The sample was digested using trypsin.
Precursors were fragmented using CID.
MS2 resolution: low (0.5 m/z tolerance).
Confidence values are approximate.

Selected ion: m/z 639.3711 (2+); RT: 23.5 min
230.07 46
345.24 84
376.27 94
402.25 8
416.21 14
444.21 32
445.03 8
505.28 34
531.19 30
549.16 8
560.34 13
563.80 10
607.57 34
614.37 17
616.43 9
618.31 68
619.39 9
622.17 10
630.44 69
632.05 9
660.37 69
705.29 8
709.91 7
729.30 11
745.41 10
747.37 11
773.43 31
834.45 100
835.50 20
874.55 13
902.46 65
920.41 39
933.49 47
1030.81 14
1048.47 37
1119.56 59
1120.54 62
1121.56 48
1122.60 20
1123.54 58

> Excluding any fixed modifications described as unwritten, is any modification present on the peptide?
Yes, a TMT 6/10/11-plex tag on the N-terminus and a TMT 6/10/11-plex tag on K7.

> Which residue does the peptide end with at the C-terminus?
Lysine, symbol K.

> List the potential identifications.
[TMT6plex]-DVSEIEK[TMT6plex]
Probability: 0.99

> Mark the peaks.
y5+ at 834.45, y1+ at 376.27, b1+ at 345.24, b4+ at 660.37, parent-H2O++ at 630.44, y3+ at 618.31, b6+ at 902.46, y6+ at 933.49, y2+ at 505.28, b2+ at 444.21, b5+ at 773.43, b3+ at 531.19, y5+ iso1 at 835.50, a2+ at 416.21, y4+ at 747.37, a5+ at 745.41, y3+ iso1 at 619.39, b2+ iso1 at 445.03